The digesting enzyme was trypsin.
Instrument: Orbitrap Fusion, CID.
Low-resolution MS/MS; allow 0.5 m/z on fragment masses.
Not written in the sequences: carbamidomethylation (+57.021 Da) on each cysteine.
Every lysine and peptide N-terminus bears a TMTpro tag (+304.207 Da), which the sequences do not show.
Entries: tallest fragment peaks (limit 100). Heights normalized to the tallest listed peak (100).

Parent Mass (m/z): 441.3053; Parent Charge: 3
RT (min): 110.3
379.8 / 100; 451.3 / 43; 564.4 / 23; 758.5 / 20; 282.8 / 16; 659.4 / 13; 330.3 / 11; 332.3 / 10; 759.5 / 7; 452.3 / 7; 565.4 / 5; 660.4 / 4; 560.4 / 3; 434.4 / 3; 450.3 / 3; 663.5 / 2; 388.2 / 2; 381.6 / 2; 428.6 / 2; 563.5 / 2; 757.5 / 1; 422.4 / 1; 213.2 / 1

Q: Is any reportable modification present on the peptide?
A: Negative.

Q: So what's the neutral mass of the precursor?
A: Evaluating 3 × (m/z − 1.00728) gives 1320.894 Da.

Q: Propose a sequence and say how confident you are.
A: GVVVVIK (secure, 99%)

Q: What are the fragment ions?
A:
y1: 451.3
y2: 564.4
y2++: 282.8
y3: 663.5
y3++: 332.3
b3: 560.4
b4: 659.4
b4++: 330.3
b5: 758.5
b5++: 379.8
y1-NH3: 434.4
y1 13C: 452.3
y2 13C: 565.4
b4 13C: 660.4
b5 13C: 759.5

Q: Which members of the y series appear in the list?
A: y1, y2 and y3.

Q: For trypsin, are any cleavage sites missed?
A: No site was missed.

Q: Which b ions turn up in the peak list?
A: b3, b4 and b5.

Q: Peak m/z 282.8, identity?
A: The signal at m/z 282.8 corresponds to y2++, namely the last 2 residues (IK), charge 2+.